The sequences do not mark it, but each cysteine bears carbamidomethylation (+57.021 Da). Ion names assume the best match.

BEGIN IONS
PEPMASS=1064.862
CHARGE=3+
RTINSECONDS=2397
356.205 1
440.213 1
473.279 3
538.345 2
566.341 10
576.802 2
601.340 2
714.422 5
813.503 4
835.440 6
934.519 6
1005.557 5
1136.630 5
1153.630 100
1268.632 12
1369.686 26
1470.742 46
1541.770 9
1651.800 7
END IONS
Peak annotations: 1153.630 is y11, 1470.742 is y14, 1369.686 is y13, 566.341 is b6, 1541.770 is y15, 1651.800 is b17, 835.440 is b9, 934.519 is b10, 1005.557 is b11, 714.422 is y7, 813.503 is y8, 473.279 is y5, 538.345 is a6, 601.340 is y6, 576.802 is b12++, 440.213 is PNEV internal, 356.205 is b4
Sequence: AAGRPIPGDVAM[Oxidation]NAEGQATTDPNEVLQGGAIR
P(correct): 0.90
Theoretical neutral mass: 3191.5629 Da | Intensity explained: 93% | Bonds covered: 14 of 31 | From protein: cysteine-S-conjugate beta-lyase (CHLRE_16g669550v5, A0A2K3CUB3) | Location: 95-126 | Taxon: Chlamydomonas reinhardtii | Neutral mass: 3191.564 Da

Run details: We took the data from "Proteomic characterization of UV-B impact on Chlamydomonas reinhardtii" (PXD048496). The biological source of the sample is Chlamydomonas reinhardtii. Sample conditions: material: cells, membrane-enriched pellet; treatment: control (UV-B blocked); time: 16 h; medium: High Salt Medium. The sample was digested using trypsin. Tandem mass spectra were obtained on Q Exactive HF.